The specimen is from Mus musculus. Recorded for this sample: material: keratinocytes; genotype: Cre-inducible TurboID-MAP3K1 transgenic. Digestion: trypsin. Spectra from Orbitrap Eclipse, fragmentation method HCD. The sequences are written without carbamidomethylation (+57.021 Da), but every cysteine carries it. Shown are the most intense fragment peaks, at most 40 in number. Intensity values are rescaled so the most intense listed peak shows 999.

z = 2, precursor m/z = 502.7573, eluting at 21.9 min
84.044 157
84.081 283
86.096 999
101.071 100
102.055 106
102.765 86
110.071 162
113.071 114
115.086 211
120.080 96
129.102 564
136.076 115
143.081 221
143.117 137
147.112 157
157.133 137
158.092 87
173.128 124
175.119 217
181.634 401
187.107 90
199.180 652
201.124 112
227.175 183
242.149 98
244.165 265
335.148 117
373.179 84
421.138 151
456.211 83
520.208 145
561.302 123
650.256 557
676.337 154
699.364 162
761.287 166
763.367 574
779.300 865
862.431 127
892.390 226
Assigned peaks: 147.112 -> y1 +K; 244.165 -> y2 +P; 561.302 -> y5 +AM[Oxidation]V; 676.337 -> y6 +D; 763.367 -> y7 +S; 862.431 -> y8 +V; 143.081 -> b2 +AA; 242.149 -> b3 +V; 129.102 -> y1-H2O; 699.364 -> y7-CH4SO; 373.179 -> y7-H2O++; 115.086 -> a2; 421.138 -> internal SDAM[Oxidation]; 84.081 -> K-NH3 immonium
Likeliest peptide: AAVSDAM[Oxidation]VPK [99%]
Modifications: oxidation on M7
Theoretical neutral mass: 1003.5008 Da
Bonds covered: 6 of 9
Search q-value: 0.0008
Species: Mus musculus
Precursor neutral mass: 1003.500 Da